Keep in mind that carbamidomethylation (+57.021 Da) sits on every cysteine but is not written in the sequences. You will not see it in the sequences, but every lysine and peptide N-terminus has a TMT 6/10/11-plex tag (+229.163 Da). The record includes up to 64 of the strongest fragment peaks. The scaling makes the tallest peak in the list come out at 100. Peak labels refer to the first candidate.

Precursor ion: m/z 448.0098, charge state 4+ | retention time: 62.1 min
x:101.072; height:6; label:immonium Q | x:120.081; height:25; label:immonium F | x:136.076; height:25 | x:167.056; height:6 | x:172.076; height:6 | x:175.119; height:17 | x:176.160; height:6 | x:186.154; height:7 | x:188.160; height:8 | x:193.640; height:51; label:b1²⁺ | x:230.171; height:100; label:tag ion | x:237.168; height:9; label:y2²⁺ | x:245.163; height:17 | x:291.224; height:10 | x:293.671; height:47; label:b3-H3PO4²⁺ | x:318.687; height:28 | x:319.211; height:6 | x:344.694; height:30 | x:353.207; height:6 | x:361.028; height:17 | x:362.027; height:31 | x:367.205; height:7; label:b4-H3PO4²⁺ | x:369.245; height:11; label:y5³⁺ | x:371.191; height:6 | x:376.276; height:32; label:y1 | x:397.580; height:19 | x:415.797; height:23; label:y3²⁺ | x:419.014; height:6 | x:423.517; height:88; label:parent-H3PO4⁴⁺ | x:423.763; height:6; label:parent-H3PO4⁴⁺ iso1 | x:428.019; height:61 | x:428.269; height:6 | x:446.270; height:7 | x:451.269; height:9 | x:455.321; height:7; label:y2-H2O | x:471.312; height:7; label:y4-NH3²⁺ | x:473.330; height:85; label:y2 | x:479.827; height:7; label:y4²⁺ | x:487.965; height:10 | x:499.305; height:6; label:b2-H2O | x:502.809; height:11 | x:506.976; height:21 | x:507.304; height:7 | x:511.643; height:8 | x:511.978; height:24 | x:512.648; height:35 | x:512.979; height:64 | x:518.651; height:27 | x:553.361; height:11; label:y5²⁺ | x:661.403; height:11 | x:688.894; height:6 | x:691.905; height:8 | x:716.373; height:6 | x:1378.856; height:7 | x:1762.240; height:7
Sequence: RMS[Phospho]FQKPK (prob. 99%)
PTMs: phosphorylation on S3
Formula: C69[13C]12H137N17[15N]3O20PS
Error: +0.6 ppm
Matched intensity: 47%
Cleavages seen: 6 of 7
Organism: Mus musculus
Observed mass: 1788.010 Da
Order not shown by the fragments: M2-S3

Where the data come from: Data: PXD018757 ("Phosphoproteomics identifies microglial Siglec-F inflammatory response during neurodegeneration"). Organism of origin: Mus musculus. Recorded for this sample: method: TMT labelled, phosphopeptide enrichment, LC-MS/MS. The digestion used trypsin. Spectra were acquired by HCD fragmentation.